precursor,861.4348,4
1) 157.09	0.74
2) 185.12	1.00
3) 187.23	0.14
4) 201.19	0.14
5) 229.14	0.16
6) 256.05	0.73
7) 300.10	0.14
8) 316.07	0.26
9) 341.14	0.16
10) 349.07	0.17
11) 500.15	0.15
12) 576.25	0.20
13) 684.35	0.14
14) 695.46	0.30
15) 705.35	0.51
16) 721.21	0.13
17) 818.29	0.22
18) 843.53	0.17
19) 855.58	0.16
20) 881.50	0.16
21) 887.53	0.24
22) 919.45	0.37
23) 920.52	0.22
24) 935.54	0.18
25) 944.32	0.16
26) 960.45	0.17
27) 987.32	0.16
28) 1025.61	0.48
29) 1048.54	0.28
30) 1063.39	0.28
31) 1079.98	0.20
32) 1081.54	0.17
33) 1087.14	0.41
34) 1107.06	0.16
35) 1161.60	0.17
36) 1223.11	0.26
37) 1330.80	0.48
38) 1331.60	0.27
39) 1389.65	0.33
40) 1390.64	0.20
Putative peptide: ALALDEAVSQSAQFHDKIEPMLETLENLSSR (prob. 99%)
Modifications: none | Chemical formula: C148H240N40O52S | Calculated monoisotopic mass: 3441.7086 Da | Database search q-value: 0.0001 | Source protein: Microtubule-actin cross-linking factor 1, isoforms 6/7 (Macf1, Q69ZZ9) | Position in protein: 1802-1832 | Organism: Mus musculus | Precursor neutral mass: 3441.710 Da
Labelled peaks:
ion	m/z
a2 or y1-18	157.09
b2	185.12
b3	256.05
y3	349.07
y5	576.25
b7	684.35
y12^2	695.46
y6	705.35
y7	818.29
y23^3	887.53
y8	919.45
y8+i	920.52
y25^3	944.32
y26^3	987.32
y27^3	1025.61
y9	1048.54
y28^3	1063.39
y18^2	1079.98
y29^3	1087.14
y10	1161.60
y21^2	1223.11
y23^2	1330.80
y12	1389.65
y12+i	1390.64

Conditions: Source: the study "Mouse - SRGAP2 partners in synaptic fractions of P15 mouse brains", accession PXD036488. The analysed material came from Mus musculus. Experimental condition: strain: Swiss; material: brain synaptic membrane fraction; time: postnatal day 15; extract: co-immunoprecipitation, on-bead tryptic digest. Proteolytic enzyme: trypsin. Fragmentation was carried out by HCD, with Orbitrap Fusion as the instrument. Low-resolution MS/MS; allow 0.5 m/z on fragment masses.